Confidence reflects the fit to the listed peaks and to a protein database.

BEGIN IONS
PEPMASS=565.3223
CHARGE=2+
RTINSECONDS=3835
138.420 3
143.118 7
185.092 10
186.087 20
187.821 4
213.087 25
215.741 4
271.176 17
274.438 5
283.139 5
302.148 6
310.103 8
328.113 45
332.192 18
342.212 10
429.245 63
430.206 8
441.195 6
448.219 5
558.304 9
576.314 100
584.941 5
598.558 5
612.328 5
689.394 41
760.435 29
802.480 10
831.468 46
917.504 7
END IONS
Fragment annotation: 186.087 (b3), 302.148 (int(PFG)), 332.192 (y4), 430.206 (int(PFGAG)), 576.314 (y6), 689.394 (y7), 760.435 (y8), 831.468 (y9)
Peptide: GAGLAALPFGAGK
Match confidence: secure
Lower-ranked matches: none
Mods: none; Formula: C52H84N14O14; Mass error: +0.8 ppm; Share of listed intensity explained: 51%; Bond coverage: 6 of 12; Stretches of unproven order: G1-G3, P8-F9, G10-K13
Likely also present: DPDLIFPGQK [z=2] - 213.087 (b2), 328.113 (b3), 429.245 (y4), 441.195 (b4), 802.480 (y7), 917.504 (y8)

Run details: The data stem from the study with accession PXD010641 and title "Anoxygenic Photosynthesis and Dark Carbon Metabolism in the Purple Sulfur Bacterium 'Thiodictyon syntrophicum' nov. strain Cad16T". Organism of origin: Candidatus Thiodictyon syntrophicum str. Cad16. Recorded for this sample: strain: Cad16T; genome: GCA_002813775.1; material: cells from in situ dialysis bag culture; medium: autotrophic Pfennig's medium II; setting: Lake Cadagno chemocline, in situ. Protease used: trypsin. Acquisition: HCD on Q Exactive.